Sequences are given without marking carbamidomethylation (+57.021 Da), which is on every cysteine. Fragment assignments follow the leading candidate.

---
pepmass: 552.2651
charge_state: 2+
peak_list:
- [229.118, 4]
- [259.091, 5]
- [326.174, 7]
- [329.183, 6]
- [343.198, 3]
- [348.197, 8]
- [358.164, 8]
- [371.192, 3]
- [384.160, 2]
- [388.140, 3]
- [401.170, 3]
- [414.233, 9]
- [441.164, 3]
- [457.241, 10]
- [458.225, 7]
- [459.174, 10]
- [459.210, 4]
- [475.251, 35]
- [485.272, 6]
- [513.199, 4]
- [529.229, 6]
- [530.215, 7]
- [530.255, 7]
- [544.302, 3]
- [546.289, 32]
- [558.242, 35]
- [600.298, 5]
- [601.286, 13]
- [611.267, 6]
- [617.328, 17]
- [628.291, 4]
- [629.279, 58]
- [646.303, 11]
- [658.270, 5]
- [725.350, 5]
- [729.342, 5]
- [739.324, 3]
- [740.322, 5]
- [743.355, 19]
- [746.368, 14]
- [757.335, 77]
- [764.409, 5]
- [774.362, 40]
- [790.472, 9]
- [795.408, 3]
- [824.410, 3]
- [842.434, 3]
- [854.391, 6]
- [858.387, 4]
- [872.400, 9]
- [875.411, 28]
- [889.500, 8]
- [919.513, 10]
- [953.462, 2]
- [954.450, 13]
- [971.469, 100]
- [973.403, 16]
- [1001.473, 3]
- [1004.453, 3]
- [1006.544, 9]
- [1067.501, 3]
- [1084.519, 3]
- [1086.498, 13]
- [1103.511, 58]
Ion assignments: 229.118: b2 | 259.091: int EE | 329.183: y2-H2O | 343.198: int QK[+86.0368] | 358.164: b3 | 401.170: int EEAA | 414.233: int AQK[+86.0368] | 457.241: y3-H2O | 458.225: y3-NH3 | 459.174: int EEEA | 475.251: y3 | 485.272: int AAQK[+86.0368] | 546.289: y4 | 558.242: b5 | 600.298: y5-NH3 | 601.286: a6 | 611.267: b6-H2O | 617.328: y5 | 629.279: b6 | 729.342: y6-NH3 | 739.324: b7-H2O | 746.368: y6 | 757.335: b7 | 858.387: y7-NH3 | 875.411: y7 | 953.462: b8-H2O | 954.450: b8-NH3 | 971.469: b8 | 1004.453: y8
Rank 1: VEEEAAQK[+86.0368]N, probability 0.90
Modified residues: hydroxyisobutyrylation on K8; Chemical formula: C45H74N12O20; Calculated monoisotopic mass: 1102.5142 Da; Share of listed intensity explained: 63%; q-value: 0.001; Source protein: Myosin-9 (Myh9, Q8VDD5); Residues: 1092-1100; Measured neutral mass: 1102.516 Da

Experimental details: Sample from Mus musculus. Protease: trypsin. Acquired on timsTOF Pro. The peak lists were processed by MaxQuant, which moves fragments of known charge to their 1+ m/z.